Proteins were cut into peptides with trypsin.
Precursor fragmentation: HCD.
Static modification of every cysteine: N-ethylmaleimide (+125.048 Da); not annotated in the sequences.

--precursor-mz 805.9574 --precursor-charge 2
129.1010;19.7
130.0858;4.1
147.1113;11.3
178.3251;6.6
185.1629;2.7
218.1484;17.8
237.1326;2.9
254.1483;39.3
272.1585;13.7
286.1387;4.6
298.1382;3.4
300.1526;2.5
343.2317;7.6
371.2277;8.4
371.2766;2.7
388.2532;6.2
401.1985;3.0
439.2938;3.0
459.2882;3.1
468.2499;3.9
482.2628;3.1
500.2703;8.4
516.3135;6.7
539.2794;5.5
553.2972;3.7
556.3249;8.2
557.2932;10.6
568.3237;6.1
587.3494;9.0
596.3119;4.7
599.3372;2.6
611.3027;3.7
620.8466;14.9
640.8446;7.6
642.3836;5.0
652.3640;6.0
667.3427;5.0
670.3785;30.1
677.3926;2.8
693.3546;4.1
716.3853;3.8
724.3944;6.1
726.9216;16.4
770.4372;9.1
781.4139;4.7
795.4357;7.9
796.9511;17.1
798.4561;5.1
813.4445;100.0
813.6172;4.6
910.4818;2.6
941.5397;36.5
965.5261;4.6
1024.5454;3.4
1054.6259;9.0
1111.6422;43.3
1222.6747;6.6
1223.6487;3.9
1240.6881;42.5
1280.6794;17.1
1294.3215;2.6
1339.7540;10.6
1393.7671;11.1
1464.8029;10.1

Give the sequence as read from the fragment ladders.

Precursor m/z 805.9574 at 2+ works out to 1609.900 Da neutral mass.

y ions, from the C-terminus, starting at water plus a proton (19.018):
y1 147.1113: +128.0935 = K
y2 218.1484: +71.0371 = A
y4 388.2532: +170.1048 = a gap consistent with A + V, or G + L/I
y5 459.2882: +71.0350 = A
y6 516.3135: +57.0253 = G
y7 587.3494: +71.0359 = A
y8 716.3853: +129.0359 = E
y9 813.4445: +97.0592 = P
y10 941.5397: +128.0952 = K
y11 1054.6259: +113.0862 = L/I
y12 1111.6422: +57.0163 = G
y13 1240.6881: +129.0459 = E
y14 1339.7540: +99.0659 = V
MH+ exceeds the last y ion by 271.15, corresponding to residues left unassigned

Reading from the N-terminal end, the b series starts at a proton (1.007):
b? 272.1585: +271.1512 = residues left unassigned
b? 371.2277: +99.0692 = V
b? 500.2703: +129.0426 = E
b? 557.2932: +57.0229 = G
b? 670.3785: +113.0853 = L/I
b? 1223.6487: +553.2702 = residues left unassigned
b? 1280.6794: +57.0307 = G
b? 1393.7671: +113.0877 = L/I
b? 1464.8029: +71.0358 = A
Gap between the last b ion and the whole peptide (MH+, less water): 128.09 = K

Sequence with mass gaps: {271.1512}VEGLKPEAGAGLAK. L stands for leucine or isoleucine, which have the same mass.

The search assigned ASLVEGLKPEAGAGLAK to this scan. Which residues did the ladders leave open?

271.1512: ASL, 271.153 by calculation
Whole peptide: calculated 1609.904 Da, measured 1609.900.

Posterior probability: 99%
Peak assignments: 147.1113 is y1; 218.1484 is y2; 388.2532 is y4; 459.2882 is y5; 516.3135 is y6; 587.3494 is y7; 716.3853 is y8; 813.4445 is y9; 941.5397 is y10; 1054.6259 is y11; 1111.6422 is y12; 556.3249 is y12++; 1240.6881 is y13; 620.8466 is y13++; 1339.7540 is y14; 726.9216 is y15++; 770.4372 is y16++; 272.1585 is b3; 371.2277 is b4; 500.2703 is b5; 557.2932 is b6; 670.3785 is b7; 1223.6487 is b13; 1280.6794 is b14; 640.8446 is b14++; 1393.7671 is b15; 1464.8029 is b16; 129.1010 is y1-H2O; 130.0858 is y1-NH3; 795.4357 is y9-H2O; 1222.6747 is y13-H2O; 254.1483 is b3-H2O; 482.2628 is b5-H2O; 539.2794 is b6-H2O; 652.3640 is b7-H2O; 724.3944 is b16-NH3++; 343.2317 is a4; 642.3836 is a7; 796.9511 is p-H2O++; 286.1387 is int VEG; 298.1382 is int PEA; 300.1526 is int EGL